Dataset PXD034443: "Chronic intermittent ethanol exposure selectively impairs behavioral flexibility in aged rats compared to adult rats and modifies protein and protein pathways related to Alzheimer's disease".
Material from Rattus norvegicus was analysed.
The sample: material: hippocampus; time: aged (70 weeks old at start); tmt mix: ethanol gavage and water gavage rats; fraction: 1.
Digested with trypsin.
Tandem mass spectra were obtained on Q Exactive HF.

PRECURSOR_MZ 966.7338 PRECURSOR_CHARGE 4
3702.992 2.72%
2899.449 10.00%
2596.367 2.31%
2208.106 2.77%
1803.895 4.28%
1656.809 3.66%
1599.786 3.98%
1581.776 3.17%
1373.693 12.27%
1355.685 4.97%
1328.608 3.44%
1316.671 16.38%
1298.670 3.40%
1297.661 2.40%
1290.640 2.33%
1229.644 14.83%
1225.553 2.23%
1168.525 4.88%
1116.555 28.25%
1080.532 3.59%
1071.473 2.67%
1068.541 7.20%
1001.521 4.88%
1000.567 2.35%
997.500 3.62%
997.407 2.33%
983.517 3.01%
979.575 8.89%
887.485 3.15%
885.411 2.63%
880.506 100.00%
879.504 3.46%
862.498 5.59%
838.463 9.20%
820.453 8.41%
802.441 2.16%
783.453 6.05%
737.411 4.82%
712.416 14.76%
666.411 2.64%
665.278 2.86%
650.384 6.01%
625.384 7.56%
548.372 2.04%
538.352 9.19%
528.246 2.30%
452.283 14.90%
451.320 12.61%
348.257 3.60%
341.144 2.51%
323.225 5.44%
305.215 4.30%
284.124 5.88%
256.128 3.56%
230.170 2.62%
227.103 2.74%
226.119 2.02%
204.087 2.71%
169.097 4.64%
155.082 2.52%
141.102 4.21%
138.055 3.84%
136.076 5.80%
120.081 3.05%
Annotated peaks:
m/z 451.320: y1 +K[+304.2071]
m/z 538.352: y2 +S
m/z 625.384: y3 +S
m/z 712.416: y4 +S
m/z 783.453: y5 +A
m/z 880.506: y6 +P
m/z 979.575: y7 +V
m/z 2208.106: y20
m/z 452.283: b1 +[+304.2071]-F
m/z 650.384: b3 +PT
m/z 737.411: b4 +S
m/z 838.463: b5 +T
m/z 1001.521: b6 +Y
m/z 1116.555: b7 +D
m/z 1229.644: b8 +L
m/z 1316.671: b9 +S
m/z 1373.693: b10 +G
m/z 1599.786: b12 +PE
m/z 1656.809: b13 +G
m/z 862.498: y6-H2O
m/z 820.453: b5-H2O
m/z 983.517: b6-H2O
m/z 1298.670: b9-H2O
m/z 1355.685: b10-H2O
m/z 1581.776: b12-H2O
m/z 141.102: PA-CO internal
m/z 155.082: GP internal
m/z 169.097: PA internal
m/z 227.103: PE internal
m/z 256.128: PAS internal
m/z 284.124: GPE internal
m/z 341.144: GPEG internal
m/z 528.246: PGPFE internal
m/z 665.278: PTSTYD internal
m/z 120.081: imm(F)
m/z 136.076: imm(Y)
m/z 305.215: intact tag
First choice: [+304.2071]-FPTSTYDLSGPEGPGPFEASQAADSAVPASSSK[+304.2071]
Est. probability: 99%
Close rivals: none found
Modifications: a TMTpro tag on the N-terminus and a TMTpro tag on K33; Formula: C158[13C]14H261N37[15N]4O59; Error: +0.7 ppm; Matched intensity: 79%; Bonds covered: 18 of 32; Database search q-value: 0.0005; Measured neutral mass: 3862.906 Da; Order not fixed by the main ion series: P2-T3, P11-E12, P14-A26